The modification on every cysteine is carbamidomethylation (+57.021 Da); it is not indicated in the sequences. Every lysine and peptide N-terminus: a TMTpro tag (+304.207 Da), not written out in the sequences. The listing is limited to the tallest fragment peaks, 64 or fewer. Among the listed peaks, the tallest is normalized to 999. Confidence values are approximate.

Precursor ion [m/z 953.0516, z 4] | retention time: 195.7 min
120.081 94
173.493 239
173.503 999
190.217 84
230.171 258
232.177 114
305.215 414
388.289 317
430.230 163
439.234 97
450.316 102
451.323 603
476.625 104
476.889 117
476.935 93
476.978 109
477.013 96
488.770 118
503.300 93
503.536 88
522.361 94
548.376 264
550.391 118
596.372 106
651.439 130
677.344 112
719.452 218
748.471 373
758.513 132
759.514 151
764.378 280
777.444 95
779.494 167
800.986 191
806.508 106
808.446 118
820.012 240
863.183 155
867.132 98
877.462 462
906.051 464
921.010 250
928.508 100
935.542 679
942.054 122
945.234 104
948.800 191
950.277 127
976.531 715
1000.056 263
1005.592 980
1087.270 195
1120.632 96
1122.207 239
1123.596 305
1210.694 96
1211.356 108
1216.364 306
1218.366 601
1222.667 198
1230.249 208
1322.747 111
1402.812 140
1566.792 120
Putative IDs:
1. NEESLVFVQTDKPIYKPEQTVK (confidence 99%)
Mods: only the fixed ones
Monoisotopic mass: 3808.1769 Da
Mass error: +0.1 ppm
Backbone bonds with an ion: 16 of 21
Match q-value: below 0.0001
Protein's organism: Bos taurus
Precursor neutral mass: 3808.177 Da
Order taken from the database: N1-E3, T10-D11, P13-I14, P17-E18
Assignments: 120.081 -> immonium F | 305.215 -> intact tag | 451.323 -> y1 | 503.300 -> y6^2 | 550.391 -> y2 | 596.372 -> int YK | 651.439 -> y3 | 677.344 -> b3 | 719.452 -> y7^2 | 748.471 -> y11^3 | 764.378 -> b4 | 777.444 -> int QTDK | 779.494 -> y4 | 800.986 -> y8^2 | 806.508 -> int KPIY | 863.183 -> y14^3 | 877.462 -> b5 | 906.051 -> y10^2 | 935.542 -> b16^3 | 945.234 -> y16^3 | 948.800 -> precursor-17^4 | 976.531 -> b6 | 1000.056 -> b12^2 | 1005.592 -> y6 | 1087.270 -> b20^3 | 1122.207 -> y11^2 | 1123.596 -> b7 | 1222.667 -> b8 | 1230.249 -> y13^2 | 1402.812 -> b16^2 | 1566.792 -> b11

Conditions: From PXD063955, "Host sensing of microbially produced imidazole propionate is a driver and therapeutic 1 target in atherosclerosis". The analysed material came from Mus musculus. The peptides come from proteins digested with trypsin. Tandem mass spectra were obtained on Orbitrap Fusion by means of HCD fragmentation.